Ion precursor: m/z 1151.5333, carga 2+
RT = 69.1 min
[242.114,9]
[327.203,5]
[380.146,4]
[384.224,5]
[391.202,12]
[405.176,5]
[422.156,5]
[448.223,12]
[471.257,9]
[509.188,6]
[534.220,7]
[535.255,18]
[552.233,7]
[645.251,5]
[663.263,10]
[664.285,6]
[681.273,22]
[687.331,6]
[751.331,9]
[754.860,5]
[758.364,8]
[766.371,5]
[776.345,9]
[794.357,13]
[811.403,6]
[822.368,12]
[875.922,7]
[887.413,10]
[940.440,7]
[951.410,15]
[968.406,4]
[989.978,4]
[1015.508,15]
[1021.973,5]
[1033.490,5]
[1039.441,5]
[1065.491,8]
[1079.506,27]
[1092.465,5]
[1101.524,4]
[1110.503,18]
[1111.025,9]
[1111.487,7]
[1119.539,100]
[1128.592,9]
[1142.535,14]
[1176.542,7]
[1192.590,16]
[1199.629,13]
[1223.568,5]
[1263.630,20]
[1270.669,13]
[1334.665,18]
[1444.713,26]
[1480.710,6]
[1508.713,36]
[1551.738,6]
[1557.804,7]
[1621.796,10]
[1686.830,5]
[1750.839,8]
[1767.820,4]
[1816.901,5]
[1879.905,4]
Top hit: ATSYEEIC(pam)AAIKEASESGPM(ox)K
Estimated confidence: 85%
Lower-ranked matches: anything else (prob. 15%)
Molecular formula: C96H156N24O37S2
Monoisotopic mass: 2301.0505 Da
Precursor error: +0.7 ppm
Bond coverage: 16 of 20
Protein match: Glyceraldehyde-3-phosphate dehydrogenase (GAP, D7FSU9)
Position in protein: 294-314
Organism: Ectocarpus siliculosus
Neutral mass: 2301.052 Da
Order not fixed by the main ion series: A1-T2, S15-E16, P19-K21
Fragment ions: precursor-CH4SO^2+ at 1119.539, y14 at 1508.713, y10 at 1079.506, y14-CH4SO at 1444.713, b6 at 681.273, y12 at 1263.630, y13 at 1334.665, y5 at 535.255, y11 at 1192.590, y9 at 951.410, y10-CH4SO at 1015.508, precursor-H2O^2+ at 1142.535, b7 at 794.357, y13-CH4SO at 1270.669, y12-CH4SO at 1199.629, y8 at 822.368, y3 at 391.202, y4 at 448.223, b6-H2O at 663.263, y15 at 1621.796, y9-CH4SO at 887.413, y7 at 751.331, b3-H2O at 242.114, y11-CH4SO at 1128.592, b7-H2O at 776.345, y5-CH4SO at 471.257, y16 at 1750.839, y8-CH4SO at 758.364, y19^2+ at 1065.491, b5 at 552.233, b5-H2O at 534.220, y17^2+ at 940.440, y16^2+ at 875.922, y15-CH4SO at 1557.804, b13 at 1480.710, y15^2+ at 811.403, int(SYEE) at 509.188, y7-CH4SO at 687.331, b14 at 1551.738, b9 at 1039.441, y18^2+ at 1021.973, y4-CH4SO at 384.224, y19-CH4SO^2+ at 1033.490, b4-H2O at 405.176, b11 at 1223.568, y14^2+ at 754.860, y3-CH4SO at 327.203, y16-CH4SO at 1686.830, b10-H2O at 1092.465, int(YEE) at 422.156, b16 at 1767.820, int(SYE) at 380.146, b8 at 968.406, y18-CH4SO^2+ at 989.978

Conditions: Sample: Ectocarpus siliculosus. Recorded for this sample: strain: Ec32; material: histones from isolated nuclei; extract: acid-extracted histones, SDS-PAGE gel band, protease digest. Cleaved with trypsin. Run on Q Exactive HF-X, fragmented with HCD.